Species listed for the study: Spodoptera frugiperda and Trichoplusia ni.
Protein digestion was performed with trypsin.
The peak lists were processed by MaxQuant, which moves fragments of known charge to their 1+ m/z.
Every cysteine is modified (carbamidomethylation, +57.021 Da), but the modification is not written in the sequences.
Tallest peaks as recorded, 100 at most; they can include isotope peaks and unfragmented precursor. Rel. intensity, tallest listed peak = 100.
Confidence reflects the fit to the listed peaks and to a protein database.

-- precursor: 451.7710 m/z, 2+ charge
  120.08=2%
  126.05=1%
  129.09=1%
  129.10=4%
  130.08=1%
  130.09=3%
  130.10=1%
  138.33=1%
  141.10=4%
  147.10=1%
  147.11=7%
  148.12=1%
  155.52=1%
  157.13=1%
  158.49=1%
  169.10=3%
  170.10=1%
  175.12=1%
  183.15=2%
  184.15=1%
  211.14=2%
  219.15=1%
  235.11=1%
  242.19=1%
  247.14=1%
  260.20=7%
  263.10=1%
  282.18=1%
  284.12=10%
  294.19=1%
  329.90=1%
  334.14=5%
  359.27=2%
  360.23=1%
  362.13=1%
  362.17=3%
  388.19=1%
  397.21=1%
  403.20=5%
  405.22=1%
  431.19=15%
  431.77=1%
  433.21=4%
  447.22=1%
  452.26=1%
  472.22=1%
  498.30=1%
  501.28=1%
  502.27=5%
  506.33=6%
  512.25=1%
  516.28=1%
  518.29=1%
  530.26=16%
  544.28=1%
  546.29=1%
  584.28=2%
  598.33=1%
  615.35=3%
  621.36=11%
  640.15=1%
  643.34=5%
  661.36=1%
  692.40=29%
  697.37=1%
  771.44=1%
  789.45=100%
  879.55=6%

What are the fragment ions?
y1 = 147.11 | y2 = 260.20 | y3 = 359.27 | y4 = 506.33 | y5 = 621.36 | y6 = 692.40 | y7 = 789.45 | b2 = 211.14 | b3 = 282.18 | b4 = 397.21 | b5 = 544.28 | b6 = 643.34 | y1-H2O = 129.10 | y1-NH3 = 130.09 | y2-H2O = 242.19 | y7-H2O = 771.44 | a2 = 183.15 | a6 = 615.35 | int. PA-CO = 141.10 | int. PA = 169.10 | int. FV-CO = 219.15 | int. DF-CO = 235.11 | int. FV = 247.14 | int. DF = 263.10 | int. PAD = 284.12 | int. ADF = 334.14 | int. FVL = 360.23 | int. DFV = 362.17 | int. PADF = 431.19 | int. ADFV = 433.21 | int. PADFV = 530.26 | F immonium = 120.08 | y1-H2O iso1 = 130.10 | y1 iso1 = 148.12 | int. PA iso1 = 170.10 | a2 iso1 = 184.15

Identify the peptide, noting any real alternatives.
IPADFVLK
Estimated probability: 99%